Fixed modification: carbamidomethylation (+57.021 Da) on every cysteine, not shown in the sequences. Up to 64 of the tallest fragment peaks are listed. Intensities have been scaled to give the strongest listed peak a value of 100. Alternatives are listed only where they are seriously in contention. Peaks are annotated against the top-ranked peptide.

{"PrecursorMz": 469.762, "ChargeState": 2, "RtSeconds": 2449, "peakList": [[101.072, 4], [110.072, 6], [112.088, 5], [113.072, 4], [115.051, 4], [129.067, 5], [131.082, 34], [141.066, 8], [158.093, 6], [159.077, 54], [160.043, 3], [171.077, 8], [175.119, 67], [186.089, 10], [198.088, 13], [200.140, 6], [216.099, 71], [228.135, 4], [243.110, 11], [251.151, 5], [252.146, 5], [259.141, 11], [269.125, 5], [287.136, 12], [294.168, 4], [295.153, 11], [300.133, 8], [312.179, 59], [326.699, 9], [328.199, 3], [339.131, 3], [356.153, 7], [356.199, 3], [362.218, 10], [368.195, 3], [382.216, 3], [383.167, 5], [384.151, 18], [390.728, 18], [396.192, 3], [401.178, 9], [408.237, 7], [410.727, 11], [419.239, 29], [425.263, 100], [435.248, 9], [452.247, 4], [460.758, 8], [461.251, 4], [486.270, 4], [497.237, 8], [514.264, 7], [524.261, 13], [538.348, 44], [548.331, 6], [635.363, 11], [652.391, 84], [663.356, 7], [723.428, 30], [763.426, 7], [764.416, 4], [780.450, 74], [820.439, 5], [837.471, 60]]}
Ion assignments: 110.072 = H immonium, 112.088 = R-NH3 immonium, 158.093 = y1-NH3, 175.119 = y1, 269.125 = b2-NH3, 294.168 = y2-H2O, 295.153 = y2-NH3, 312.179 = y2, 368.195 = b3-NH3, 408.237 = y3-NH3, 425.263 = y3, 460.758 = precursor-H2O²⁺, 461.251 = precursor-NH3²⁺, 486.270 = a4, 497.237 = b4-NH3, 514.264 = b4, 635.363 = y5-H2O
Assignment: REVEIHR - 0.70 or something unlisted - 0.30

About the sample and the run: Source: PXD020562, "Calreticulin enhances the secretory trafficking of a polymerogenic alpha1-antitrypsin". The sample was prepared from Homo sapiens. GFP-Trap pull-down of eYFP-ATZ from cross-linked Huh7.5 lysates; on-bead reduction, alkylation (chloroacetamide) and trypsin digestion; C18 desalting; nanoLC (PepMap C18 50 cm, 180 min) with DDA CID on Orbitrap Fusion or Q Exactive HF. The sample: strain: Huh7.5; material: hepatoma cells; treatment: transfected with eYFP-ATZ; extract: GFP-Trap pull-down of eYFP-ATZ. The digesting enzyme was trypsin. Fragmented by HCD.